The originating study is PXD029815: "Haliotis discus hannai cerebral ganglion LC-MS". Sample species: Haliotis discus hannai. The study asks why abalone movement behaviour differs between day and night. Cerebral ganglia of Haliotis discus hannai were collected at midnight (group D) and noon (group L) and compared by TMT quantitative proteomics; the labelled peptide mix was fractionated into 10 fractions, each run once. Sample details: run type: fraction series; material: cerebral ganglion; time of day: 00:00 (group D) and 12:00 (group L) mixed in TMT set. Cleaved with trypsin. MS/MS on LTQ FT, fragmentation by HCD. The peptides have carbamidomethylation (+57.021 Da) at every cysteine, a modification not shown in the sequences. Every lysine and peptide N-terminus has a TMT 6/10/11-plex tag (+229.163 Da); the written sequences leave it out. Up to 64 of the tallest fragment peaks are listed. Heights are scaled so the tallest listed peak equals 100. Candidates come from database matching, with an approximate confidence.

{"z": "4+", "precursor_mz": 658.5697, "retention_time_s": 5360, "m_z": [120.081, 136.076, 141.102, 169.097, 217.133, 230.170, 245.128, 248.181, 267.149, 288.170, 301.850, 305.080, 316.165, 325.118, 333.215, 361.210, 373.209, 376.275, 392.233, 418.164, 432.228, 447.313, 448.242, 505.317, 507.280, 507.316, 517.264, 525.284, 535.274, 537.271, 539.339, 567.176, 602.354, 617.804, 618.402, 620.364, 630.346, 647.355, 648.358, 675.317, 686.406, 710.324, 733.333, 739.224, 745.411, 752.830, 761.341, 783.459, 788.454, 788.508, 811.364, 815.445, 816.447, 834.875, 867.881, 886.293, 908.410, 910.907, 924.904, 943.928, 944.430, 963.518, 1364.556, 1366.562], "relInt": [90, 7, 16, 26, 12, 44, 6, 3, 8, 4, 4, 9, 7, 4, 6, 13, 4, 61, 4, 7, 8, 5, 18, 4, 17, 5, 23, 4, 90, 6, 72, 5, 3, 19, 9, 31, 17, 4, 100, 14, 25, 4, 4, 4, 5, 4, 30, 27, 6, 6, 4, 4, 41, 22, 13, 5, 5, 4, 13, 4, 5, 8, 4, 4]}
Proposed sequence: MSSIPAFFGDDSNNNPFYK with a sodium ion in place of a proton (+21.982 Da); the site is not settled - 0.90
From protein: Hemocyanin type 1 (A0A7R6RYX0) | Position in protein: 3026-3044
Fragment annotation: 120.081 (F immonium) | 136.076 (Y immonium) | 141.102 (internal-PA-CO) | 169.097 (internal-PA) | 217.133 (internal-PF-CO) | 230.170 (tag ion) | 245.128 (internal-PF) | 316.165 (internal-PAF) | 333.215 (a1) | 361.210 (b1) | 376.275 (y1) | 392.233 (y4^2+) | 448.242 (b2) | 507.280 (a3) | 517.264 (b3-H2O) | 535.274 (b3) | 539.339 (y2) | 620.364 (a4) | 630.346 (b4-H2O) | 648.358 (b4) | 675.317 (y9^2+) | 686.406 (y3) | 745.411 (b5) | 752.830 (y11-NH3^2+) | 761.341 (y11^2+) | 783.459 (y4) | 788.454 (a6) | 816.447 (b6) | 834.875 (y12^2+) | 908.410 (y13^2+) | 943.928 (y14^2+) | 944.430 (y14^2+ 13C) | 963.518 (b7)